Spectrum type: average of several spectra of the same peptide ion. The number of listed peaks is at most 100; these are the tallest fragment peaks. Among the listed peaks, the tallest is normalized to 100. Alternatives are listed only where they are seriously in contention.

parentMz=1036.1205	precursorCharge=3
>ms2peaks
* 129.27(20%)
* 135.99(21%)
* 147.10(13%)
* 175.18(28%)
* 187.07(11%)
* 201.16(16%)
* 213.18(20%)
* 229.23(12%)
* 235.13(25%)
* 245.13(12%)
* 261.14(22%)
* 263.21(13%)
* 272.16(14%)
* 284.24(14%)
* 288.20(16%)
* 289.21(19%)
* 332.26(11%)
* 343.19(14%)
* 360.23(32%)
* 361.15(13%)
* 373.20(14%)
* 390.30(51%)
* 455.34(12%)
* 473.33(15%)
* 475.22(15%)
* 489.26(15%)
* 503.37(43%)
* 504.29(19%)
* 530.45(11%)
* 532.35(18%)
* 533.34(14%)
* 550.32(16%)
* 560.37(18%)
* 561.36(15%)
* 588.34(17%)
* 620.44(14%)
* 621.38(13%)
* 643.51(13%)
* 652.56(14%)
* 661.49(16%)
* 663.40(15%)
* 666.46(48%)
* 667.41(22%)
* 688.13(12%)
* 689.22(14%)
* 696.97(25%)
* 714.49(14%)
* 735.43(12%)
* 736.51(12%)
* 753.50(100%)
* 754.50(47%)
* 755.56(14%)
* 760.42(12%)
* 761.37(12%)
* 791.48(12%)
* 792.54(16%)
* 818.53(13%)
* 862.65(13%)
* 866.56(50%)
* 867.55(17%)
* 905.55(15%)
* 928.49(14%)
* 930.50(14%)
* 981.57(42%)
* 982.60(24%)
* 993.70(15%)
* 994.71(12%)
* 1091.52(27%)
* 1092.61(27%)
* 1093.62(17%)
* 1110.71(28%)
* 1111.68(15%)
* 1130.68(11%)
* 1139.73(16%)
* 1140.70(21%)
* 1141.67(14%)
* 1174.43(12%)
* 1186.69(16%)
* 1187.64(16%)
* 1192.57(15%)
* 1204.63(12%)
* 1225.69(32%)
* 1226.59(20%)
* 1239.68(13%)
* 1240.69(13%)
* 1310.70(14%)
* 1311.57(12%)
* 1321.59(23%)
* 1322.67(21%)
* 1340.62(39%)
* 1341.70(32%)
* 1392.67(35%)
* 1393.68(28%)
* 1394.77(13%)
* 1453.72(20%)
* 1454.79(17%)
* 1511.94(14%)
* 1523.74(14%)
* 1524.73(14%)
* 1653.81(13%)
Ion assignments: 175.18 is y1, 289.21 is y2, 390.30 is y3, 503.37 is y4, 666.46 is y5, 753.50 is y6, 866.56 is y7, 981.57 is y8, 1110.71 is y9, 1225.69 is y10, 1340.62 is y11, 1453.72 is y12, 263.21 is b2, 550.32 is b5, 663.40 is b6, 1524.73 is b13, 1653.81 is b14, 735.43 is y6-H2O, 360.23 is b3-H2O, 818.53 is b14-H2O++, 235.13 is a2, 504.29 is y4 isotope, 667.41 is y5 isotope, 754.50 is y6 isotope, 867.55 is y7 isotope, 982.60 is y8 isotope, 1111.68 is y9 isotope, 1226.59 is y10 isotope, 1341.70 is y11 isotope, 1454.79 is y12 isotope
Sequence: DFDTAIQ(deam)HYTEAMELDDEDISYITNR (98%)
Share of listed intensity explained: 44%; Cleavages seen: 16 of 25

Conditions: Source organism: Zea mays. For these spectra the fragmentation method was HCD. Expect fragment mass errors of up to 0.5 m/z.